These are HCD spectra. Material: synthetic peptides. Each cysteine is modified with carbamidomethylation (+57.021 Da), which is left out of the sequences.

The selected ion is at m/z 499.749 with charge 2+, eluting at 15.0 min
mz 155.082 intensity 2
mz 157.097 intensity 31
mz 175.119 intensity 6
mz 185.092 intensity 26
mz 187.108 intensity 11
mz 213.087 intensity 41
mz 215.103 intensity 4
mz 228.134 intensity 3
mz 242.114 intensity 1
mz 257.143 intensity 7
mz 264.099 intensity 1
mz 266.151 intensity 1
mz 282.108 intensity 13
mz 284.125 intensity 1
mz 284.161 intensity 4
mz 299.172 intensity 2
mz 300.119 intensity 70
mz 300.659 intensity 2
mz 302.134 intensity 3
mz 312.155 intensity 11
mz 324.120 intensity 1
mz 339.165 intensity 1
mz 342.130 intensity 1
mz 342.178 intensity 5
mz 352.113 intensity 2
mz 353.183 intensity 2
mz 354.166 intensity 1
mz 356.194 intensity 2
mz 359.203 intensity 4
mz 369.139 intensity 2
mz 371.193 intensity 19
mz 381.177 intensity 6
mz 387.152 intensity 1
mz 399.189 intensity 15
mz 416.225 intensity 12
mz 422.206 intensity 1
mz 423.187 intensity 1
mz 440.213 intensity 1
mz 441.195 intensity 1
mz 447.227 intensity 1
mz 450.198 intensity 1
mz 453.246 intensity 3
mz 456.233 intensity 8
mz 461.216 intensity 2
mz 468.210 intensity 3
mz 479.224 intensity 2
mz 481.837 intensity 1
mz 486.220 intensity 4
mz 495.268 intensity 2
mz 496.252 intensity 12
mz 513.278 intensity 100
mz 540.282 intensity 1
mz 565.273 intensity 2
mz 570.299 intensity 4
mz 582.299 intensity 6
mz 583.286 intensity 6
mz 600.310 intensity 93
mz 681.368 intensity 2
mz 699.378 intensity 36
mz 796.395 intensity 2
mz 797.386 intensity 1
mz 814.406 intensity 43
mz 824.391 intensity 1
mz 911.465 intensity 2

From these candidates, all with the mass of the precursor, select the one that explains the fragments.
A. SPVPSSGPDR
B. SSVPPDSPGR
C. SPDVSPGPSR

It's C: SPDVSPGPSR.

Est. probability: 0.99
Annotation:
155.08 → PG internal
157.10 → a2
175.12 → y1
185.09 → b2
187.11 → VS internal
213.09 → PD internal
215.10 → DV internal
242.11 → SPG internal
257.14 → y5^2
266.15 → VSP-H2O internal
282.11 → b3-H2O
284.13 → DVS-H2O internal
284.16 → VSP internal
300.12 → b3
300.66 → y6^2
302.13 → DVS internal
312.16 → PDV internal
339.17 → SPGP internal
342.18 → y3-NH3
359.20 → y3
371.19 → a4
381.18 → b4-H2O
399.19 → b4
416.23 → y4
447.23 → y9-H2O^2
456.23 → y9^2
468.21 → b5-H2O
486.22 → b5
495.27 → y5-H2O
496.25 → y5-NH3
513.28 → y5
582.30 → y6-H2O
583.29 → y6-NH3
600.31 → y6
681.37 → y7-H2O
699.38 → y7
796.40 → y8-H2O
797.39 → y8-NH3
814.41 → y8
911.47 → y9